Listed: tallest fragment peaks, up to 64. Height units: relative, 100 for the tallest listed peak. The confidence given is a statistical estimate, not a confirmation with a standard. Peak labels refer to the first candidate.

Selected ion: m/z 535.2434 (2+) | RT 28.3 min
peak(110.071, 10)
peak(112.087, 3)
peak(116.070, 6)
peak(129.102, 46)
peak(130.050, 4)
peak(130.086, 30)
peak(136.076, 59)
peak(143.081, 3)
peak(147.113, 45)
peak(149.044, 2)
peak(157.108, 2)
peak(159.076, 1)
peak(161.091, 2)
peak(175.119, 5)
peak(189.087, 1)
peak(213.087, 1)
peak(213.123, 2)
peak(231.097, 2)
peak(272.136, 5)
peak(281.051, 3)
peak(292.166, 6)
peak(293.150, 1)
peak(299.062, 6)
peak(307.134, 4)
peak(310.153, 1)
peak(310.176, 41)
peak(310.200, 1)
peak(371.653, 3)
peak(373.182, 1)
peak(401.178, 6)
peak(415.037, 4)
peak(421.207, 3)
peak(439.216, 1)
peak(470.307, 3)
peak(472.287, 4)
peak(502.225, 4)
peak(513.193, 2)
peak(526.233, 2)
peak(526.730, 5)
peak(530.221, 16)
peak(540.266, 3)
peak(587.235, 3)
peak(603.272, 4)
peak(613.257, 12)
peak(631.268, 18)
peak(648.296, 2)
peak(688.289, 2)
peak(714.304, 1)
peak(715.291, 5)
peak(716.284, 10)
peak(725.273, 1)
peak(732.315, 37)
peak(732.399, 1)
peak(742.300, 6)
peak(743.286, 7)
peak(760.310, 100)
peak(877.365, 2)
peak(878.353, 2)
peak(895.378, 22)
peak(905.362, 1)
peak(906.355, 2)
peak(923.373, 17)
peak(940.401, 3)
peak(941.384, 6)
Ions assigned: 112.09 imm(R-NH3); 129.10 y1-H2O; 130.09 y1-NH3; 136.08 imm(Y); 147.11 y1; 213.09 internal ET-H2O; 231.10 internal ET; 272.14 b2; 292.17 y2-H2O; 293.15 y2-NH3; 307.13 b5-H2O(2+); 310.18 y2; 371.65 b6-H2O(2+); 373.18 a3; 401.18 b3; 421.21 y3-H2O; 439.22 y3; 502.23 a4; 513.19 b4-NH3; 526.23 precursor-H2O(2+); 526.73 precursor-NH3(2+); 530.22 b4; 540.27 y4; 603.27 a5; 613.26 b5-H2O; 631.27 b5; 732.32 a6; 742.30 b6-H2O; 743.29 b6-NH3; 760.31 b6; 895.38 a7; 905.36 b7-H2O; 906.36 b7-NH3; 923.37 b7
Plausible peptides:
- RDEETEYK | firm, 99%
Molecular formula: C44H68N12O19
Calculated mass: 1068.4724 Da
Precursor mass error: -0.1 ppm
Observed mass: 1068.472 Da
Residues the ladder does not order: R1-D2

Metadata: For digestion, trypsin was used. MS/MS on Orbitrap Exploris 480, fragmentation by HCD.